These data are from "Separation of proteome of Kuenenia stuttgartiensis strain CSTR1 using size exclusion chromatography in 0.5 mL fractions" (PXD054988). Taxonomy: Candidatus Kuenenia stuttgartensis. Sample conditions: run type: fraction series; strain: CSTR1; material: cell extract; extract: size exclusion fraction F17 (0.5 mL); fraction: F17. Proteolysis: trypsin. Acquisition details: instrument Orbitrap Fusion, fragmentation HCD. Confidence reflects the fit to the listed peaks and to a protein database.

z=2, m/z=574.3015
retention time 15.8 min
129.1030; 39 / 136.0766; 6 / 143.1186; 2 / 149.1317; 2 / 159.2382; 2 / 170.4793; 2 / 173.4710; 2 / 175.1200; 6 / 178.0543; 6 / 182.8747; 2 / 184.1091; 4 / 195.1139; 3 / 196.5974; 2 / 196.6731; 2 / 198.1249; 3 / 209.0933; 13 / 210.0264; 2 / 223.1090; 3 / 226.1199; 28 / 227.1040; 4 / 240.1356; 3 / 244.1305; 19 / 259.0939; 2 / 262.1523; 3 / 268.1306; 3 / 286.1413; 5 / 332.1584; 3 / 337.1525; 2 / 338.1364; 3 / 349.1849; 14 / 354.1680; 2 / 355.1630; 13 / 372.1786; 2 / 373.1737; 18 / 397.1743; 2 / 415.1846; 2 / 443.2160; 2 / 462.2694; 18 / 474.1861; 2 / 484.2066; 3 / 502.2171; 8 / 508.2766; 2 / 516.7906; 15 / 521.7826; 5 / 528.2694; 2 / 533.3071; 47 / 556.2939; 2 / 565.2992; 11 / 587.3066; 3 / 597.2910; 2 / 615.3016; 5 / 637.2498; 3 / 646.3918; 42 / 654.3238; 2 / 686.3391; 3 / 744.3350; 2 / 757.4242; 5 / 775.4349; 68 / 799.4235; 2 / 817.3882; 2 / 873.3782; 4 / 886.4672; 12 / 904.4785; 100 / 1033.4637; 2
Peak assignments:
y1	175.1200
b2-H2O	226.1199
b2-NH3	227.1040
b2	244.1305
int EE	259.0939
y2	262.1523
y3-NH3	332.1584
y3	349.1849
int EEL-H2O	354.1680
b3-H2O	355.1630
int EEL	372.1786
b3	373.1737
int EELA	443.2160
y4	462.2694
b4-H2O	484.2066
b4	502.2171
y9-NH3++	508.2766
y9++	516.7906
y5	533.3071
prec-H2O++	565.2992
a5	587.3066
b5-H2O	597.2910
b5	615.3016
y6	646.3918
b6	686.3391
y7-H2O	757.4242
y7	775.4349
b7	799.4235
y8	904.4785
Call: DKEELALSSR [confident, 99%]
Explained intensity: 75%
Bonds covered: 9 of 9
Protein: Pantothenate synthetase (panC, A0A2C9C9R8)
Neutral mass: 1146.588 Da